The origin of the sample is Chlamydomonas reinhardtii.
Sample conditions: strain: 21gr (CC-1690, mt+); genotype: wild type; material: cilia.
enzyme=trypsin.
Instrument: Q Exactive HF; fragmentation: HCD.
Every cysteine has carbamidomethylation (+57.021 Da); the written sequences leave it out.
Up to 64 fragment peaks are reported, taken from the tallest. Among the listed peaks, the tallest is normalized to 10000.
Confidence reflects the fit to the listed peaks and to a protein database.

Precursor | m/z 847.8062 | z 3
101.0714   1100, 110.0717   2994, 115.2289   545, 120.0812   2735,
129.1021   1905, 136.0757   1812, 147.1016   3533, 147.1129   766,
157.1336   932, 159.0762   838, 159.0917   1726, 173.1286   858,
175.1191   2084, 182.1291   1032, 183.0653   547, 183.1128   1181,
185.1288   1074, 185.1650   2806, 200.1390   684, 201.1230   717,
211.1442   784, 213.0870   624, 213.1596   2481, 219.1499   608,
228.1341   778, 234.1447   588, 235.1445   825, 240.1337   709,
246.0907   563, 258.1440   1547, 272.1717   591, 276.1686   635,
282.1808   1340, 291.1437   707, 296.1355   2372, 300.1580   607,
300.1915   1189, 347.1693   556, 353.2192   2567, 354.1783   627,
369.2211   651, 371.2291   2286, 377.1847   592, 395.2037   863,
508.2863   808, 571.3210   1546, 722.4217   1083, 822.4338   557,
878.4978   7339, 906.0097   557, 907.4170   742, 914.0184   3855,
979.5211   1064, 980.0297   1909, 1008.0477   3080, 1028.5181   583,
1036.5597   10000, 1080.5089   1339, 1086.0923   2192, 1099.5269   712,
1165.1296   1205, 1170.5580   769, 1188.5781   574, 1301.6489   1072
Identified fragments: y1 +R at 175.1191; y2 +P at 272.1717; y3 +P at 369.2211; y14^2 at 722.4217; y17^2 +PSQ at 878.4978; y18^2 +A at 914.0184; y20^2 +GM at 1008.0477; y22^2 +VG at 1086.0923; y24^2 +SA at 1165.1296; b2 +LV at 213.1596; b3 +S at 300.1915; b4 +A at 371.2291; b3-H2O at 282.1808; b4-H2O at 353.2192; a2 at 185.1650; internal AL-CO at 157.1336; internal SA at 159.0762; internal AL at 185.1288; internal AVG at 228.1341; internal VSA-H2O at 240.1337; internal GGM at 246.0907; internal VSA at 258.1440; immonium Q at 101.0714
Match: LVSAVGGMAPSQPALALRPAPSTPPR
Posterior probability: 0.99
Modified residues: none | Formula: C112H189N33O32S | Monoisotopic mass: 2540.3897 Da | Backbone bonds with an ion: 10 of 25 | Protein's organism: Chlamydomonas reinhardtii | Neutral mass: 2540.397 Da